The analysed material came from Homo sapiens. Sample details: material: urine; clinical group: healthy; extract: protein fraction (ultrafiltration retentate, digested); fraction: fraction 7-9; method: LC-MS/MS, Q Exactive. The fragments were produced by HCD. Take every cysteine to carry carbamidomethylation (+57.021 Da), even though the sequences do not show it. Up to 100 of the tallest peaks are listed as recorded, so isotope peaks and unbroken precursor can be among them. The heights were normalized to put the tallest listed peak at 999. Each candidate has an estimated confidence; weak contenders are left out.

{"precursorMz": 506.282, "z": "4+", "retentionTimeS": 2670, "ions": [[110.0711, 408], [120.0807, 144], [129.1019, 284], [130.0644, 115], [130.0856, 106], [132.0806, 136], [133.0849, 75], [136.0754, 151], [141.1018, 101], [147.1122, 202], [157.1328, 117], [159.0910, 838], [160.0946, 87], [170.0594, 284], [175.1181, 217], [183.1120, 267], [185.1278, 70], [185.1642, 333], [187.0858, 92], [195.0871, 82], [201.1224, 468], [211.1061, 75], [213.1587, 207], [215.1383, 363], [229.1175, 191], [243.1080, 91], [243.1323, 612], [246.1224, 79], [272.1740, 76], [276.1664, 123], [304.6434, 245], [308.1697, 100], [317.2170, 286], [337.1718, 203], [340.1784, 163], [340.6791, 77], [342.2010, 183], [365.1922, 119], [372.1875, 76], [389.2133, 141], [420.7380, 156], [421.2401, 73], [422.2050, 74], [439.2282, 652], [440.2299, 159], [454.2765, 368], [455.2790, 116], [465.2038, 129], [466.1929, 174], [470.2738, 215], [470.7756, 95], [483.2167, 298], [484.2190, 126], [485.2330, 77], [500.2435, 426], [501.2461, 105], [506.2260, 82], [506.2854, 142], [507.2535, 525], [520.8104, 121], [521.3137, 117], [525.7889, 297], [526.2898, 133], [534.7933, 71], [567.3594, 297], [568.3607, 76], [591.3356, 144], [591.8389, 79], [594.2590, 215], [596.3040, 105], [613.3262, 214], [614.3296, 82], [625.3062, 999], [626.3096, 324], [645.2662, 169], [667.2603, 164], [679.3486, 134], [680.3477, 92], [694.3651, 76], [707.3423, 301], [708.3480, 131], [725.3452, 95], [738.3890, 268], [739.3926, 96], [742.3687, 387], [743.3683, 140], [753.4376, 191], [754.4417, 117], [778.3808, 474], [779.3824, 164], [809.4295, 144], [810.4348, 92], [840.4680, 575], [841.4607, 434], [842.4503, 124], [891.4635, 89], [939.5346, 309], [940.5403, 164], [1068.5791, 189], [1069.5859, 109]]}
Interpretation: KENQLEVLEVSWLHGLK (99%)
Protein match: Leucine-rich alpha-2-glycoprotein (LRG1, P02750); Taxon: Homo sapiens; Neutral mass: 2021.099 Da
Peak assignments: 110.0711 imm. H, 129.1019 y1-H2O, 130.0856 y1-NH3, 147.1122 y1, 159.0910 imm. W, 160.0946 imm. W iso1, 308.1697 LHG internal, 317.2170 y3, 342.2010 LEV internal, 372.1875 b3, 420.7380 y7(2+), 421.2401 y7(2+) iso1, 454.2765 y4, 455.2790 y4 iso1, 470.2738 y8(2+), 470.7756 y8(2+) iso1, 483.2167 b4-NH3, 484.2190 b4-NH3 iso1, 485.2330 ENQL internal, 500.2435 b4, 501.2461 b4 iso1, 525.7889 y9-H2O(2+), 526.2898 y9-H2O(2+) iso1, 534.7933 y9(2+), 567.3594 y5, 568.3607 y5 iso1, 591.3356 y10(2+), 591.8389 y10(2+) iso1, 596.3040 b5-NH3, 613.3262 b5, 614.3296 b5 iso1, 725.3452 b6-NH3, 742.3687 b6, 743.3683 b6 iso1, 753.4376 y6, 754.4417 y6 iso1, 840.4680 y7, 939.5346 y8, 940.5403 y8 iso1, 1068.5791 y9, 1069.5859 y9 iso1